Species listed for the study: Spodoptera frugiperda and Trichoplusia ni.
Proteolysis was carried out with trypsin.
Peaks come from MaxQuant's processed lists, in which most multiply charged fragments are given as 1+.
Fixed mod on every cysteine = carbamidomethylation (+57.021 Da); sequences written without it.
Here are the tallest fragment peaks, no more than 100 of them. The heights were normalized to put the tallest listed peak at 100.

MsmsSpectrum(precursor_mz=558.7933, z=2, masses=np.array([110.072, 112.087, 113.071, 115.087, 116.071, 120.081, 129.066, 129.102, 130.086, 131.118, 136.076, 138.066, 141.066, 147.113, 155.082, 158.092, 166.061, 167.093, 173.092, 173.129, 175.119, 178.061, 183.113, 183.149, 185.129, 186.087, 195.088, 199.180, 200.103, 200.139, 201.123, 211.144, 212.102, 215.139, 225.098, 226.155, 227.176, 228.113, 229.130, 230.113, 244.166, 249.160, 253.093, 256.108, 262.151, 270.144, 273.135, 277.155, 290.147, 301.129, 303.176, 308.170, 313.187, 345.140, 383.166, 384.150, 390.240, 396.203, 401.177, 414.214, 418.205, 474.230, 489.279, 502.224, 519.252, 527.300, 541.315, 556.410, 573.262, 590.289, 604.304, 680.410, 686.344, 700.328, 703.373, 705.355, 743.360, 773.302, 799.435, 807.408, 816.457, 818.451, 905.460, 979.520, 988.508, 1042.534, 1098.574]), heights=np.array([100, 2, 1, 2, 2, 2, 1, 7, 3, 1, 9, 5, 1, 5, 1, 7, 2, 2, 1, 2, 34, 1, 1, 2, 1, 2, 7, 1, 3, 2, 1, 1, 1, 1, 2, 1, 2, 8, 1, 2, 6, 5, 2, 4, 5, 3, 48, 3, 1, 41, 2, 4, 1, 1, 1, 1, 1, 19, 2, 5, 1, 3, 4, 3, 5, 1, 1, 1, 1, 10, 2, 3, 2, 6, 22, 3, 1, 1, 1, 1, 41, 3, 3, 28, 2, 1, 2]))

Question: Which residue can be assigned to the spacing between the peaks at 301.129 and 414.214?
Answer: The interval measures 113.085 and matches leucine or isoleucine (L/I), residue mass 113.084.

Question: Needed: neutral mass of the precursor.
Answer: Taking the proton mass 1.00728 off the m/z and then multiplying by 2 gives 1115.572 Da.

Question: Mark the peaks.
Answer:
y1 175.119
y2 290.147
y3 418.205
y4 519.252
y5 590.289
y6 703.373
y7 816.457
y8 979.520
b2 301.129
b3 414.214
b4 527.300
y1-NH3 158.092
y3-NH3 401.177
y4-NH3 502.224
y5-NH3 573.262
y6-NH3 686.344
y7-NH3 799.435
b3-H2O 396.203
a2 273.135
AT-H2O internal 155.082
AT internal 173.092
LA internal 185.129
IL-CO internal 199.180
TQ-H2O internal 212.102
IL internal 227.176
TQ internal 230.113
YI-CO internal 249.160
YI internal 277.155
TQD internal 345.140
YIL internal 390.240
H immonium 110.072
R-NH3 immonium 112.087
Y immonium 136.076

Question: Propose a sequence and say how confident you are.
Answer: HYILATQDR, probability 99%

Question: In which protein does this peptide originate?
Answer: rRNA-processing protein UTP23 homolog (LOC118273593, A0A9R0EMX1, Spodoptera frugiperda), residues 114 to 122 (not unique: other genes encoding it, 2).

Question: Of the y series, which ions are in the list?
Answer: y1, y2, y3, y4, y5, y6, y7 and y8.

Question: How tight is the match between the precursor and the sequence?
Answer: theoretical_mz=558.7935; error=-0.3 ppm.

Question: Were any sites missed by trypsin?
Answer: No site was missed.